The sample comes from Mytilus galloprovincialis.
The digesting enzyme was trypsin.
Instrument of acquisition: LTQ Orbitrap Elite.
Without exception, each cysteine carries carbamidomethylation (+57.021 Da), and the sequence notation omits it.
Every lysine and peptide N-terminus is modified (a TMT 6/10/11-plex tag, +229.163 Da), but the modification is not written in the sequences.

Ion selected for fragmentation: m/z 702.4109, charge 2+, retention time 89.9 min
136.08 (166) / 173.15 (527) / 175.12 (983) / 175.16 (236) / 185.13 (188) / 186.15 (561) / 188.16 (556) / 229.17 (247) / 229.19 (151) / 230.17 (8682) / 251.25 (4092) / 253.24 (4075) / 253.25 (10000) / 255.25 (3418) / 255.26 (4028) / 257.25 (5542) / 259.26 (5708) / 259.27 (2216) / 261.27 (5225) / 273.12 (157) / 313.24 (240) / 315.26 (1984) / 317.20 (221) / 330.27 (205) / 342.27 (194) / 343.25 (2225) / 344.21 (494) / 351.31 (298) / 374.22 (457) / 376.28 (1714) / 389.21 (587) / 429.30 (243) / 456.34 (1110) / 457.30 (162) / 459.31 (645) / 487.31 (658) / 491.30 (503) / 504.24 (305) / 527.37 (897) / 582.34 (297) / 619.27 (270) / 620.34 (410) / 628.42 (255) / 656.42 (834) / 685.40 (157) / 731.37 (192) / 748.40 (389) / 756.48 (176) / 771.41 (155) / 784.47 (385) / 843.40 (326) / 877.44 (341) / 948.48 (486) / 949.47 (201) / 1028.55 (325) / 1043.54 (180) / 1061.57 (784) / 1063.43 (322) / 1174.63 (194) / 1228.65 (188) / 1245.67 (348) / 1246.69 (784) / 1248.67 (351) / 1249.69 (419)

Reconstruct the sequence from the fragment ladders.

Neutral mass 1402.807 Da (precursor m/z 702.4109, 2+).

y ions: C-terminus first, starting mass water plus a proton (19.018):
y1 376.28: +357.26 = K(+229.16)
y2 491.30: +115.02 = D
y3 620.34: +129.04 = E
y4 748.40: +128.06 = Q
y5 877.44: +129.04 = E
y6 948.48: +71.04 = A
y7 1061.57: +113.09 = L/I
From: last y ion; to: whole peptide (MH+); difference: 342.24 = L/I with the terminal +229.16

b ladder as read from the N-terminus, with a proton (1.007) as the base:
b1 343.25: +342.24 = L/I with the terminal +229.16
b2 456.34: +113.09 = L/I
b3 527.37: +71.03 = A
b4 656.42: +129.05 = E
b5 784.47: +128.05 = Q
b7 1028.55: +244.08 = maybe D + E, or M(+15.99) + P; order not shown
Remaining mass between the last b ion and MH+ - H2O: 357.25 = K(+229.16)

The matching sequence is ILAEQEDK, which has a calculated mass of 1402.807 Da. The mass differences alone cannot distinguish L from I.

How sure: very strong
Ions assigned: 230.17 cleaved tag; 315.26 a1; 343.25 b1; 376.28 y1; 456.34 b2; 491.30 y2; 527.37 b3; 620.34 y3; 628.42 a4; 656.42 b4; 731.37 y4-NH3; 748.40 y4; 756.48 a5; 784.47 b5; 877.44 y5; 948.48 y6; 1028.55 b7; 1061.57 y7
Probably mixed in: SGLPTKPMTDDDVDR/3 at m/z 702.37, with 175.12 y1; 374.22 b2; 389.21 y3; 487.31 b3; 504.24 y4; 619.27 y5; 1063.43 y9